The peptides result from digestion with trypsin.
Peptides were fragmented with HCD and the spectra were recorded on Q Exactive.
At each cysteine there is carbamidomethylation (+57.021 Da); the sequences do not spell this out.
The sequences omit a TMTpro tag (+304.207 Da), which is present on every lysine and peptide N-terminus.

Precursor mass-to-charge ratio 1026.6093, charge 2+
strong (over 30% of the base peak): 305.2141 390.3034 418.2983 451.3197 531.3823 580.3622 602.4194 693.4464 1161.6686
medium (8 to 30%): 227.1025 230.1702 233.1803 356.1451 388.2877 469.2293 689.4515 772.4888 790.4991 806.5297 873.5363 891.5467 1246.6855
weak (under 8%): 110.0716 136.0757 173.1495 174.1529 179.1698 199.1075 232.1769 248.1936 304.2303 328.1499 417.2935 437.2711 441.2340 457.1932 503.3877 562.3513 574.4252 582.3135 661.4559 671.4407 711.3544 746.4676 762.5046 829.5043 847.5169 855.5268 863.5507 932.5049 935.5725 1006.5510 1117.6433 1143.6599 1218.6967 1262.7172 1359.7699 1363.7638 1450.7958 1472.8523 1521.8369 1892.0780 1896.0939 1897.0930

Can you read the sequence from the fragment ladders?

For precursor m/z 1026.6093 and charge 2+: neutral mass 2051.204 Da.

y series, C-terminal end first, starting from the mass of water plus a proton (19.018):
y1 451.3197: +432.3019 = K(+304.21)
y2 580.3622: +129.0425 = E
y3 693.4464: +113.0842 = L/I
y4 806.5297: +113.0833 = L/I
y5 935.5725: +129.0428 = E
y7 1161.6686: +226.0961 = a gap that fits E + P (order open)
y8 1262.7172: +101.0486 = T
y9 1363.7638: +101.0466 = T
y10 1450.7958: +87.0320 = S
y11 1521.8369: +71.0411 = A
Last y -> MH+ (whole peptide): 530.37 = tentatively L/I + L/I, after taking off the terminal +304.21

The b ladder begins at 1.007 (a proton) and is read from the N-terminus:
b1 418.2983: +417.2910 = L/I with the terminal +304.21
b2 531.3823: +113.0840 = L/I
b3 602.4194: +71.0371 = A
b4 689.4515: +87.0321 = S
b5 790.4991: +101.0476 = T
b6 891.5467: +101.0476 = T
b8 1117.6433: +226.0966 = a gap that fits E + P (order open)
b9 1246.6855: +129.0422 = E
b10 1359.7699: +113.0844 = L/I
b11 1472.8523: +113.0824 = L/I
Difference between MH+ less water and the last b ion: 561.35 = a gap that fits E + K(+304.21) (order open)

Putting the steps together: LLASTT(226.0966 Da)ELLEK. This is not a full sequence. L = Leu or Ile.

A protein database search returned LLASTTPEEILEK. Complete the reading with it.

226.0966: PE, 226.095 by calculation
Whole peptide: calculated 2051.201 Da, measured 2051.204.

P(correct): 99%
Ion assignments:
ion	m/z
internal-TP	199.1075
internal-PE	227.1025
intact tag	305.2141
internal-TPE	328.1499
internal-PEE	356.1451
a1	390.3034
b1	418.2983
y1	451.3197
internal-TPEE	457.1932
internal-PEEI	469.2293
a2	503.3877
b2	531.3823
y2-H2O	562.3513
a3	574.4252
y2	580.3622
internal-PEEIL	582.3135
b3	602.4194
a4	661.4559
b4-H2O	671.4407
b4	689.4515
y3	693.4464
internal-PEEILE	711.3544
a5	762.5046
b5-H2O	772.4888
b5	790.4991
y4	806.5297
a6	863.5507
b6-H2O	873.5363
b6	891.5467
y5	935.5725
b8	1117.6433
y7-H2O	1143.6599
y7	1161.6686
a9	1218.6967
b9	1246.6855
y8	1262.7172
b10	1359.7699
y9	1363.7638
y10	1450.7958
b11	1472.8523
y11	1521.8369